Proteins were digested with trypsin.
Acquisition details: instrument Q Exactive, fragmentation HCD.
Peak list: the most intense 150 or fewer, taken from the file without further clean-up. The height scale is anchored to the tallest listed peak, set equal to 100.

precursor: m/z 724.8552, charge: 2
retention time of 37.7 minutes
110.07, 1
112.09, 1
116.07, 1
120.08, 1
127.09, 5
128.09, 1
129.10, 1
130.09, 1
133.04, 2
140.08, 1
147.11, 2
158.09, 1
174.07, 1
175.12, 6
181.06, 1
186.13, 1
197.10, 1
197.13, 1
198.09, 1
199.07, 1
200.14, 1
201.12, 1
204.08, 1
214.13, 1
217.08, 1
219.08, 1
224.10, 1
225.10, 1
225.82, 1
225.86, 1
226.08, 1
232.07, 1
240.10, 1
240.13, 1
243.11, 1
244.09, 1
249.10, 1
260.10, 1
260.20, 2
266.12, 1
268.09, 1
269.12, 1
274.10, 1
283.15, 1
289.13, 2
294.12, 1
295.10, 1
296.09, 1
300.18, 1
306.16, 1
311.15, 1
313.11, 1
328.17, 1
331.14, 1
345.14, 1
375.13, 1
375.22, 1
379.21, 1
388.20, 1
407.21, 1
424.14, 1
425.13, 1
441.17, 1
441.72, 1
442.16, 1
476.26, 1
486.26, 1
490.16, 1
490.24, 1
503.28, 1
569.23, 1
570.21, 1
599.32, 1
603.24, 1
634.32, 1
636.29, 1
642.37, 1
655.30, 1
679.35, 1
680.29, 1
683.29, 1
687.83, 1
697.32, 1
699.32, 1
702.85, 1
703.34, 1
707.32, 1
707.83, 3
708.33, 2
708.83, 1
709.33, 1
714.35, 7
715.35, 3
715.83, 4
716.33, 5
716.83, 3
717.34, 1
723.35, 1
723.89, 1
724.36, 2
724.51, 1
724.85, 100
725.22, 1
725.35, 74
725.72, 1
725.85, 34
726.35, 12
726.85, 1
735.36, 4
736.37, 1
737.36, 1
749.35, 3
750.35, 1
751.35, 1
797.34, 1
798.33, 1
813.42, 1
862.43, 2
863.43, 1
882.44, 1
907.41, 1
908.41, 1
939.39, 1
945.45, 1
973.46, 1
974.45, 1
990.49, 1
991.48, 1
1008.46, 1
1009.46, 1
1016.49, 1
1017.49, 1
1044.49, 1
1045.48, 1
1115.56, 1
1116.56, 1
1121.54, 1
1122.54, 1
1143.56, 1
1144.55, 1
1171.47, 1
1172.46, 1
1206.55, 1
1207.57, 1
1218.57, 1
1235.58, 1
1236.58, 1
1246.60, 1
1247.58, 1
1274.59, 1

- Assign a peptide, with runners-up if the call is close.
  [Carbamidomethyl]-RNLTGDVC[Carbamidomethyl]AVMR - 0.85

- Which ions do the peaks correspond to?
  112.09 is immonium R-NH3, 133.04 is immonium C(cam), 158.09 is y1-NH3, 175.12 is y1, 186.13 is a1, 214.13 is b1, 274.10 is internal-TGD, 289.13 is y2-NH3, 300.18 is a2, 306.16 is y2, 311.15 is b2-NH3, 328.17 is b2, 331.14 is internal-VC[Carbamidomethyl]A, 375.13 is internal-DVC[Carbamidomethyl], 388.20 is y3-NH3, 407.21 is b7(2+), 476.26 is y4, 599.32 is b5, 636.29 is y5, 697.32 is b6-NH3, 714.35 is b6, 715.35 is b6+i, 724.85 is precursor(2+), 725.35 is precursor(2+)+i, 725.85 is precursor(2+)+2i, 726.35 is precursor(2+)+3i, 735.36 is y6, 736.37 is y6+i, 813.42 is b7, 907.41 is y8, 908.41 is y8+i, 973.46 is b8, 974.45 is b8+i, 1008.46 is y9, 1009.46 is y9+i, 1016.49 is a9, 1017.49 is a9+i, 1044.49 is b9, 1115.56 is a10, 1116.56 is a10+i, 1121.54 is y10, 1122.54 is y10+i, 1143.56 is b10, 1144.55 is b10+i, 1218.57 is y11-NH3, 1235.58 is y11, 1236.58 is y11+i, 1246.60 is a11, 1274.59 is b11